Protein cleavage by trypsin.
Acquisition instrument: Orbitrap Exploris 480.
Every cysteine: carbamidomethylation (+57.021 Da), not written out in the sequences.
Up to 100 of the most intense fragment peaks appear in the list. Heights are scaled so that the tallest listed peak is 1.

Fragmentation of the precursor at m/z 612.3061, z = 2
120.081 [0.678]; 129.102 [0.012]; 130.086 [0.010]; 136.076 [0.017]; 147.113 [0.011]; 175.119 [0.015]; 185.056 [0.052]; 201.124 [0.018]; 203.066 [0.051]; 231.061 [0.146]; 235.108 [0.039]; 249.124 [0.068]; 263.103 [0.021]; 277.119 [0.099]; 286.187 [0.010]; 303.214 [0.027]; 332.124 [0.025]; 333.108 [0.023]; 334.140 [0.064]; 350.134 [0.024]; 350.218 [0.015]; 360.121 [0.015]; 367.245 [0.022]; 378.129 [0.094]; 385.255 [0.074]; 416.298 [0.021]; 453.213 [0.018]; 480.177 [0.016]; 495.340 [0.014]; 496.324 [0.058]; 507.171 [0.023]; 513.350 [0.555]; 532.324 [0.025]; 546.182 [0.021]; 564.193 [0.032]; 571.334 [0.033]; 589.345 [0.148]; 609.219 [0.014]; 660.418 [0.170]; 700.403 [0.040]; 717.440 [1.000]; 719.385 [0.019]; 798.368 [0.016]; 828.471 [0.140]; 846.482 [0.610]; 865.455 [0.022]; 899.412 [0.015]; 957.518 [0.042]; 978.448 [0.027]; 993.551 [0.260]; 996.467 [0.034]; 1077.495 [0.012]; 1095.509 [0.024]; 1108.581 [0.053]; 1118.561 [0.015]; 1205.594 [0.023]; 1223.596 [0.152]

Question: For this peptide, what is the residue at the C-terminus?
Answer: Lysine, i.e. K.

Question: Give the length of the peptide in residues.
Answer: It has 10 residues.

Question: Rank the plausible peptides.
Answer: DDFEGFPLRK (almost certain)

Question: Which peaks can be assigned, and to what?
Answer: 120.08 is F immonium; 129.10 is y1-H2O; 130.09 is y1-NH3; 147.11 is y1; 203.07 is a2; 231.06 is b2; 235.11 is int. DF-CO; 249.12 is int. FE-CO; 263.10 is int. DF; 277.12 is int. FE; 286.19 is y2-NH3; 303.21 is y2; 334.14 is int. FEG; 350.13 is a3; 360.12 is b3-H2O; 367.25 is int. PLR; 378.13 is b3; 416.30 is y3; 495.34 is y4-H2O; 496.32 is y4-NH3; 507.17 is b4; 513.35 is y4; 546.18 is b5-H2O; 564.19 is b5; 660.42 is y5; 717.44 is y6; 828.47 is y7-H2O; 846.48 is y7; 993.55 is y8; 1077.50 is b9; 1108.58 is y9; 1223.60 is precursor

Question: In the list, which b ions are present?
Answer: b2, b3, b4, b5 and b9.

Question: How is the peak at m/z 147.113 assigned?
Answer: You are looking at y1 at m/z 147.113, which corresponds to the last residue (K), charge 1+.

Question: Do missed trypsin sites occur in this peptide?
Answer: 1, located after R9.